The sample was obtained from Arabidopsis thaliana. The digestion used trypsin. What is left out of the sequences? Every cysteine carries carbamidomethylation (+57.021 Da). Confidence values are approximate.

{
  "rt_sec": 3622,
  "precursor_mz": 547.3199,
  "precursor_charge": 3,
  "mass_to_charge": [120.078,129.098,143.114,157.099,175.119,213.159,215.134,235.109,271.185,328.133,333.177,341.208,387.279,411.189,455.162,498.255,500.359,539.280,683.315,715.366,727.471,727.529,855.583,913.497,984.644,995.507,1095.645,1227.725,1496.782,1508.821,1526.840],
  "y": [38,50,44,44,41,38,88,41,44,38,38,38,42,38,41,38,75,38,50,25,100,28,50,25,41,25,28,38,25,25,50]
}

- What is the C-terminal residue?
  Arginine (R)

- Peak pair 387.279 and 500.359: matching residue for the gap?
  Measured gap 113.080 versus residue mass 113.084: a match to leucine or isoleucine (L/I).

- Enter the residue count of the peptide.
  14 residues long.

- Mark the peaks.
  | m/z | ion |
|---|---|
| 175.12 | y1 +R |
| 387.28 | y3 +VL |
| 500.36 | y4 +L |
| 727.47 | y6 +NL |
| 855.58 | y7 +K |
| 984.64 | y8 +E |
| 1227.73 | y10 +DQ |
| 1526.84 | y13 +EAV |
| 1095.65 | y9-NH3 |
| 1508.82 | y13-H2O |

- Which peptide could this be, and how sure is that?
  {"IEAVDQEKNLLVLR": "firm, 99%"}